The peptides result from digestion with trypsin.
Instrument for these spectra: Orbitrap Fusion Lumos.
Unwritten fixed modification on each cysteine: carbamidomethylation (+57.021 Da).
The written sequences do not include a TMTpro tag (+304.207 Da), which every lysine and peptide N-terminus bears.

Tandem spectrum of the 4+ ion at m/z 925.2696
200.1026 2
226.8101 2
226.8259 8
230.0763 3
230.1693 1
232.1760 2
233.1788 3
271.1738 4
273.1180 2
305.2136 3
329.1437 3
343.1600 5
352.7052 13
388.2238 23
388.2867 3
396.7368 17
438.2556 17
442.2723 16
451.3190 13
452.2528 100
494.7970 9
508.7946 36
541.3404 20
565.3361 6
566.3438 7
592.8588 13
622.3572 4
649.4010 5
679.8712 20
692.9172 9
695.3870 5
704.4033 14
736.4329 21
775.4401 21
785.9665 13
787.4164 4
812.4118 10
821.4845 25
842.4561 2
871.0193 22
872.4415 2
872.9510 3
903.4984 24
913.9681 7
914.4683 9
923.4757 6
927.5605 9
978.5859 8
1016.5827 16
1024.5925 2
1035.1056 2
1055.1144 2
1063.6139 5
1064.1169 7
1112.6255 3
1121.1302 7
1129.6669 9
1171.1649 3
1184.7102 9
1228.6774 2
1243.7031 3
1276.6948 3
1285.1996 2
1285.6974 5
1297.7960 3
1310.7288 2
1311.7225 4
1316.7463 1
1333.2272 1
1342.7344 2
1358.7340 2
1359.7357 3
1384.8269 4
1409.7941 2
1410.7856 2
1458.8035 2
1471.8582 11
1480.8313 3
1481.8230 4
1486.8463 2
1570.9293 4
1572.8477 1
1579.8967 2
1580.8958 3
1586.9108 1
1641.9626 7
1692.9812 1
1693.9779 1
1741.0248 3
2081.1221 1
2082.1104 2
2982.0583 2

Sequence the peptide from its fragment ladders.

Charge 4+ and m/z 925.2696 put the neutral mass of the precursor at 3697.049 Da.

y series, read from the C-terminus, beginning at water plus a proton (19.018):
y1 451.3190: +432.3012 = K(+304.21)
y2 566.3438: +115.0248 = D
y3 695.3870: +129.0432 = E
y5 1184.7102: +489.3232 = tentatively G + K(+304.21), order unknown
y6 1297.7960: +113.0858 = L/I
y7 1384.8269: +87.0309 = S
y8 1471.8582: +87.0313 = S
y9 1570.9293: +99.0711 = V
y10 1641.9626: +71.0333 = A
y11 1741.0248: +99.0622 = V
From the last y ion up to MH+: 1957.03 = an unassigned stretch

Stepping through the b ions from the N-terminus, beginning from a proton (1.007):
b1 442.2723: +441.2650 = H with the terminal +304.21
b2 541.3404: +99.0681 = V
b3 704.4033: +163.0629 = Y
b4 775.4401: +71.0368 = A
b5 903.4984: +128.0583 = Q
b6 1016.5827: +113.0843 = L/I
b7 1129.6669: +113.0842 = L/I
b8 1243.7031: +114.0362 = N
b9 1358.7340: +115.0309 = D

b 1358.7340 plus y 1741.0248 differs from the neutral mass plus two protons by 599.31 = an unassigned stretch

Sequence with mass gaps: HVYAQLLND{599.31}VAVSSL{489.3232}EDK. L = Leu or Ile.

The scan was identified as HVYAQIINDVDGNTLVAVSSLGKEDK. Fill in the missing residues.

599.31: VDGNTL, 599.291 by calculation
489.3232: GK(+304.21), 489.324 by calculation
Whole peptide: calculated 3697.051 Da, measured 3697.049.

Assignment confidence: 99%
Peak annotations: AQ internal (200.1026), ND internal (230.0763), b2(2+) (271.1738), GNT internal (273.1180), intact tag (305.2136), NDV internal (329.1437), IND internal (343.1600), b3(2+) (352.7052), b4(2+) (388.2238), b1 (442.2723), y1 (451.3190), b5(2+) (452.2528), b6(2+) (508.7946), b2 (541.3404), b7(2+) (565.3361), y2 (566.3438), y5(2+) (592.8588), b8(2+) (622.3572), y6(2+) (649.4010), b9(2+) (679.8712), y7(2+) (692.9172), y3 (695.3870), b3 (704.4033), y8(2+) (736.4329), b4 (775.4401), y9(2+) (785.9665), y10(2+) (821.4845), y11(2+) (871.0193), b5 (903.4984), b14-H2O(2+) (913.9681), b14-NH3(2+) (914.4683), y12(2+) (927.5605), b6 (1016.5827), y14(2+) (1035.1056), y15(2+) (1063.6139), y15(2+) isotope (1064.1169), y16(2+) (1121.1302), b7 (1129.6669), y5 (1184.7102), b8 (1243.7031), y19-NH3(2+) (1276.6948), y19(2+) (1285.1996), y19(2+) isotope (1285.6974), y6 (1297.7960), y20-NH3(2+) (1333.2272), b9 (1358.7340), b9 isotope (1359.7357), y7 (1384.8269), y8 (1471.8582), y9 (1570.9293), y10 (1641.9626), y11 (1741.0248)